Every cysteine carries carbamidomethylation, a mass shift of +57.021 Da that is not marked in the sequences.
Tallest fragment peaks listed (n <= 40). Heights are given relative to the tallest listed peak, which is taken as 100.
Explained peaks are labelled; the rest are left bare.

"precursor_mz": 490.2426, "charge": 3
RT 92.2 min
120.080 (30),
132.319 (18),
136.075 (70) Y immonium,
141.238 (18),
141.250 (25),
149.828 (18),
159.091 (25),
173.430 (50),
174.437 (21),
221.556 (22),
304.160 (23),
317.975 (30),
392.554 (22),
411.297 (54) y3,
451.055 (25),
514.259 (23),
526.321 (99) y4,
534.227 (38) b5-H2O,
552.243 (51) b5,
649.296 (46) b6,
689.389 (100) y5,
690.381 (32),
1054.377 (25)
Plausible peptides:
1. VAHEDPMYDIIR[Label:13C(6)15N(4)], high, 90%
Precursor mass error: +0.3 ppm
Intensity explained: 53%
Observed mass: 1467.706 Da
Order not fixed by the main ion series: V1-D5, I10-R12

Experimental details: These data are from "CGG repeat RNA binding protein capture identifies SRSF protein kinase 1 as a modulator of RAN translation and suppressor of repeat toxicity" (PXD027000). In terms of species, the sample is from Homo sapiens. The sample: strain: HEK293T; material: cells; extract: FLAG pull-down of PP7-tagged RNA. The enzyme used for digestion was trypsin. MS2 spectra: HCD, acquired on Orbitrap Fusion.